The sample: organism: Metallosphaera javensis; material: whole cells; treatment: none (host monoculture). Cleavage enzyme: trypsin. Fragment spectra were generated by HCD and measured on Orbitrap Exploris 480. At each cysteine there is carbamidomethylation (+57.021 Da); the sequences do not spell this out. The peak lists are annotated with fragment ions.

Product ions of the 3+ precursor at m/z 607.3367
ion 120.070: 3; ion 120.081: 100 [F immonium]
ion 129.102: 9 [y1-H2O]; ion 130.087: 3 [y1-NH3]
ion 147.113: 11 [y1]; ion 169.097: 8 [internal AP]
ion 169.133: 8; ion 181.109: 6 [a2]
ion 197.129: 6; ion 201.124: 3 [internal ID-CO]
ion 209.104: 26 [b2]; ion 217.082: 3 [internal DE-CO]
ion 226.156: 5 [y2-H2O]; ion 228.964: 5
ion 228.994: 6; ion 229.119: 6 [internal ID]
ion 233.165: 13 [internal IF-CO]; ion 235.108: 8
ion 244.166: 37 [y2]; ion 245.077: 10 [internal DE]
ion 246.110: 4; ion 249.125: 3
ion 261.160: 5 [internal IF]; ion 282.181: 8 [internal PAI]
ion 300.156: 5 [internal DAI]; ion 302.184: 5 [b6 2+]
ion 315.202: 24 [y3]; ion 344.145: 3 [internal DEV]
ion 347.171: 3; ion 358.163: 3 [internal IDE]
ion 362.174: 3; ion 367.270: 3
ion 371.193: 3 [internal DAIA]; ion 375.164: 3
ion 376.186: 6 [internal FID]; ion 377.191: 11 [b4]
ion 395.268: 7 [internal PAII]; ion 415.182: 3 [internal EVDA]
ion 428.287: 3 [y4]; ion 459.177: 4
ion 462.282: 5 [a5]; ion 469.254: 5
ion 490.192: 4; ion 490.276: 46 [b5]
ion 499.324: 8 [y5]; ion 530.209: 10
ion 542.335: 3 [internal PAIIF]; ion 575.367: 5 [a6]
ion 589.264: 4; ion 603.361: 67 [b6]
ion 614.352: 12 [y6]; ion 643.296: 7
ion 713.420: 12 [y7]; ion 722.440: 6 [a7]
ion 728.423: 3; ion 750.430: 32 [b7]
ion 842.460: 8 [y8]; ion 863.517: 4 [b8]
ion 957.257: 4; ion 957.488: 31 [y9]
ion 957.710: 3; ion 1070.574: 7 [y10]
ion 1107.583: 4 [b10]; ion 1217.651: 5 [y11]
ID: HAPAIIFIDEVDAIAPK
P(correct): 99%
Molecular formula: C85H134N20O24
Cleavages seen: 14 of 16
Precursor neutral mass: 1818.988 Da
Residues the ladder does not order: H1-A2, P3-A4